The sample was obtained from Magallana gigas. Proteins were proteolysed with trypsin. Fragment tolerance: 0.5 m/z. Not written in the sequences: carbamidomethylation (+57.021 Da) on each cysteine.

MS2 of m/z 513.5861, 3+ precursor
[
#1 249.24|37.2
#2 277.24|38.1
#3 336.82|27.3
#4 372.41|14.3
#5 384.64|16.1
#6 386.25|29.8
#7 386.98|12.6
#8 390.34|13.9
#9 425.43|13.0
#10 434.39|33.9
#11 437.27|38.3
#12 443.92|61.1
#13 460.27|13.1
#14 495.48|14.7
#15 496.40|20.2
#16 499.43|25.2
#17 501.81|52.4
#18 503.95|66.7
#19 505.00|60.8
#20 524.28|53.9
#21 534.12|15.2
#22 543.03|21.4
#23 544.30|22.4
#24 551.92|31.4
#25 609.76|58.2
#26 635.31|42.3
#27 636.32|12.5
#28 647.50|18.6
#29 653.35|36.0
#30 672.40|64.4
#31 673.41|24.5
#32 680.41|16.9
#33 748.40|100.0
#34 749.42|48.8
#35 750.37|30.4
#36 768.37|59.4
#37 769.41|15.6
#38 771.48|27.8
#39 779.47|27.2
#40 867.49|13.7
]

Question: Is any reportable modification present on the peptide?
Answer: Nope.

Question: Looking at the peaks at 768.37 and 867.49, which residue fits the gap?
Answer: The match is valine (V): gap 99.12, residue mass 99.07.

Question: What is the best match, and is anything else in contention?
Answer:
#1 KGLSSAQVDESFDR (prob. 0.99)

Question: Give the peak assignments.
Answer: y(3) = 437.27, y(4) = 524.28, y(5) = 653.35, y(6) = 768.37, y(6)(2+) = 384.64, y(7) = 867.49, y(7)(2+) = 434.39, y(9)(2+) = 534.12, b(6) = 544.30, b(7) = 672.40, b(7)(2+) = 336.82, b(8) = 771.48, b(9)(2+) = 443.92, b(11)(2+) = 551.92, y(7)-H2O(2+) = 425.43, b(10)-H2O(2+) = 499.43, b(11)-H2O(2+) = 543.03, b(4) or b(8)(2+) = 386.25, b(7) 13C = 673.41, y(6) 13C = 769.41

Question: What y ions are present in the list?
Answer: y3, y4, y5, y6, y7 and y9.

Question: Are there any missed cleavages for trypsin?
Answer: The enzyme failed to cut after K1, giving a count of 1.